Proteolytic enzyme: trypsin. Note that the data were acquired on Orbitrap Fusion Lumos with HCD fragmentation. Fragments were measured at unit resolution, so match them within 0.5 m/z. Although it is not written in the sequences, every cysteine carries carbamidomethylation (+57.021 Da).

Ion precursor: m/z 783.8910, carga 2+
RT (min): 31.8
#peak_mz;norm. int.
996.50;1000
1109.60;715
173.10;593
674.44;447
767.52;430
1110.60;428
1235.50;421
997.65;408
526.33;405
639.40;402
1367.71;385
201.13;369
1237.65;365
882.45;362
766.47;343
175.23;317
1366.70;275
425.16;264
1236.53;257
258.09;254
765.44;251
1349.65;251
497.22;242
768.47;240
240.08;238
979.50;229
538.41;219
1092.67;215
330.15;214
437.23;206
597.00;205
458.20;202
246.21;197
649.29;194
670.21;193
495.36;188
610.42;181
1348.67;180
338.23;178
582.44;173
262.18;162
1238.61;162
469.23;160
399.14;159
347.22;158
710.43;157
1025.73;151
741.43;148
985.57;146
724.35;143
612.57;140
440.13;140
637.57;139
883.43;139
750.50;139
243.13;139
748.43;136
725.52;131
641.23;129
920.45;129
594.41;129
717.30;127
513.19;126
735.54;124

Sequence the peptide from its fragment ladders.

Precursor m/z 783.8910 at 2+ works out to 1565.767 Da neutral mass.

Series: y; read from: C-terminus; start: water plus a proton (19.018):
y1 175.23: +156.21 = R
y2 262.18: +86.95 = S
y3 425.16: +162.98 = Y
y4 526.33: +101.17 = T
y5 639.40: +113.07 = L/I
y6 768.47: +129.07 = E
y7 882.45: +113.98 = N
y8 996.50: +114.05 = N
y9 1109.60: +113.10 = L/I
y10 1237.65: +128.05 = K/Q
y11 1366.70: +129.05 = E
End of the y ladder to MH+: 200.07 = a gap that fits A + E, or L/I + S, or T + V (order open)

b ladder, starting at 1.007 for a proton, read from the N-terminus:
b2 201.13: +200.12 = a gap that fits A + E, or L/I + S, or T + V (order open)
b3 330.15: +129.02 = E
b4 458.20: +128.05 = K/Q

Reading, N- to C-terminus: (200.12 Da)E(K/Q)LNNELTYSR (unresolved stretches are given as masses). Any L could be I.

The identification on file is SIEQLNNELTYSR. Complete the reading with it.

- SI: calculated 200.116, observed 200.12
Total: 1565.769 Da calculated, 1565.767 Da from the precursor.

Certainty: 99%
Assigned peaks:
y1 175.23
y2 262.18
y3 425.16
y4 526.33
y5 639.40
y6 768.47
y7 882.45
y8 996.50
y9 1109.60
y10 1237.65
y11 1366.70
b2 201.13
b3 330.15
b4 458.20
y8-NH3 979.50
y11-H2O 1348.67
y11-NH3 1349.65
a2 173.10
y7 isotope 883.43
y8 isotope 997.65
y9 isotope 1110.60
y10 isotope 1238.61